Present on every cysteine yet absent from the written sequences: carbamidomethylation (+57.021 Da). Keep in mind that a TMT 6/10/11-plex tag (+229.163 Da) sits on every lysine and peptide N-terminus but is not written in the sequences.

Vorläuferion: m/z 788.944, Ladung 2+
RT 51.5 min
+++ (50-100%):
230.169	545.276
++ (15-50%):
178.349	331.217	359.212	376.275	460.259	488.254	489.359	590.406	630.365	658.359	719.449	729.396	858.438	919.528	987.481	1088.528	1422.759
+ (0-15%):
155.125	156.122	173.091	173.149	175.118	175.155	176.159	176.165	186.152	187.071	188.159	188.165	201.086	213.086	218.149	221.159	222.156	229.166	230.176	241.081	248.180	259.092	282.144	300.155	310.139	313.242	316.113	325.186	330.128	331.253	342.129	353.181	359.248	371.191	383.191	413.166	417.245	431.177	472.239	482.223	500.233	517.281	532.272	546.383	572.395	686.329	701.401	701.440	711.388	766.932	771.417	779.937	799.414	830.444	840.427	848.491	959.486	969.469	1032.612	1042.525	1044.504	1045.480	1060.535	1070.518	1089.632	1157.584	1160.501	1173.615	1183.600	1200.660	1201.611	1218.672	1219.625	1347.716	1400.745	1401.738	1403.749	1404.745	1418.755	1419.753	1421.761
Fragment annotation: 376.275 = y1 +K; 489.359 = y2 +L; 590.406 = y3 +T; 719.449 = y4 +E; 848.491 = y5 +E; 919.528 = y6 +A; 1032.612 = y7 +L; 1089.632 = y8 +G; 1218.672 = y9 +E; 359.212 = b1 +E; 488.254 = b2 +E; 545.276 = b3 +G; 658.359 = b4 +L; 729.396 = b5 +A; 858.438 = b6 +E; 987.481 = b7 +E; 1088.528 = b8 +T; 1201.611 = b9 +L; 359.248 = y1-NH3; 572.395 = y3-H2O; 701.440 = y4-H2O; 1200.660 = y9-H2O; 711.388 = b5-H2O; 840.427 = b6-H2O; 969.469 = b7-H2O; 1070.518 = b8-H2O; 1183.600 = b9-H2O; 331.217 = a1; 517.281 = a3; 630.365 = a4; 701.401 = a5; 830.444 = a6; 959.486 = a7; 1060.535 = a8; 1173.615 = a9; 779.937 = parent-H2O^2+; 173.091 = internal AE-CO; 187.071 = internal EG; 201.086 = internal AE; 241.081 = internal EE-H2O; 259.092 = internal EE; 282.144 = internal EGL-H2O; 300.155 = internal EGL; 330.128 = internal AEE; 371.191 = internal EGLA; 431.177 = internal AEET; 230.169 = intact tag
Match: EEGLAEETLK (confident)
Formula: C63[13C]8H119N13[15N]2O24 | Monoisotopic mass: 1575.8761 Da | Explained intensity: 75% | Source protein: WASH complex subunit 4 (WASHC4, Q2M389) | Precursor neutral mass: 1575.873 Da | Residues the ladder does not order: none

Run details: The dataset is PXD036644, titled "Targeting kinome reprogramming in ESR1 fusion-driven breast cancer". Organisms in this study: Homo sapiens and Mus musculus. Conditions of this sample: material: patient-derived xenograft tumor; clinical group: ER-positive breast cancer; fraction: 05. Digestion of the proteins employed trypsin. Mass spectrometer: LTQ Orbitrap. Fragmentation method: HCD.